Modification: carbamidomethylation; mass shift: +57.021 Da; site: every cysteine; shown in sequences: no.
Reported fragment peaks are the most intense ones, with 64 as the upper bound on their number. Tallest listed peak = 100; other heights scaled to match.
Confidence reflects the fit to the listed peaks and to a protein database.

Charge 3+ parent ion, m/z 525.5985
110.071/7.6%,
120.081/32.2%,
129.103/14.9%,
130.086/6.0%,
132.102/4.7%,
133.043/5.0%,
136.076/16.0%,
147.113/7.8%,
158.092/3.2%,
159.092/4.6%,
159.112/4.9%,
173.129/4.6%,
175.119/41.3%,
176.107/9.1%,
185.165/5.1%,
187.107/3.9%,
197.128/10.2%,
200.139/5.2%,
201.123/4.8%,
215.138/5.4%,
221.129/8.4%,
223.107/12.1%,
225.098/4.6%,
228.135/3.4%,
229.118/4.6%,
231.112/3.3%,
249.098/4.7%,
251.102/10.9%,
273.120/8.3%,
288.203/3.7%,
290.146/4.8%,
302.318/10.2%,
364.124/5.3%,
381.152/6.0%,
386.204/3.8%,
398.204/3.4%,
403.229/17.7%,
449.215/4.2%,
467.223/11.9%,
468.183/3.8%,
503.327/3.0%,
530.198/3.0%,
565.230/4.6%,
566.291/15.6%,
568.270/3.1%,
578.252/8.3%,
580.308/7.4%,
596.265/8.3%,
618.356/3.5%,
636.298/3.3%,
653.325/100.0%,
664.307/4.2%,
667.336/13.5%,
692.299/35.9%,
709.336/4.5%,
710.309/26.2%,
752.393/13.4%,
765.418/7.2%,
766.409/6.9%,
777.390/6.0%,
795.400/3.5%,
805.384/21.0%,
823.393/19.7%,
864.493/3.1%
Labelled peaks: 175.119 = y1, 290.146 = y2, 403.229 = y3, 566.291 = y4, 653.325 = y5, 752.393 = y6, 467.223 = b4, 596.265 = b5, 710.309 = b6, 823.393 = b7, 158.092 = y1-NH3, 273.120 = y2-NH3, 386.204 = y3-NH3, 636.298 = y5-NH3, 449.215 = b4-H2O, 578.252 = b5-H2O, 692.299 = b6-H2O, 805.384 = b7-H2O, 215.138 = a2, 568.270 = a5, 795.400 = a7, 159.112 = int. VS-CO, 173.129 = int. LS-CO, 187.107 = int. VS, 200.139 = int. NI-CO, 201.123 = int. LS, 223.107 = int. SY-CO, 225.098 = int. SH, 228.135 = int. NI, 229.118 = int. ID, 251.102 = int. SY, 381.152 = int. HEN, 468.183 = int. SHEN, 110.071 = immonium H, 136.076 = immonium Y
Best candidate: ELSHENIVSYIDR [0.99]
Mods: none
Calculated mass: 1573.7736 Da
Explained intensity: 69%
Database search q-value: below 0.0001
Measured neutral mass: 1573.774 Da
Order taken from the database: E1-H4

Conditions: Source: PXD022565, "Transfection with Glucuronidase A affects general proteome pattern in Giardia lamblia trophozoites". Derived from Giardia duodenalis assemblage B. Recorded for this sample: strain: WBC6; material: trophozoites; genotype: wild type (untransfected); medium: modified TYI-S-33. Cleavage enzyme: trypsin. Note that the data were acquired on Q Exactive HF with HCD fragmentation.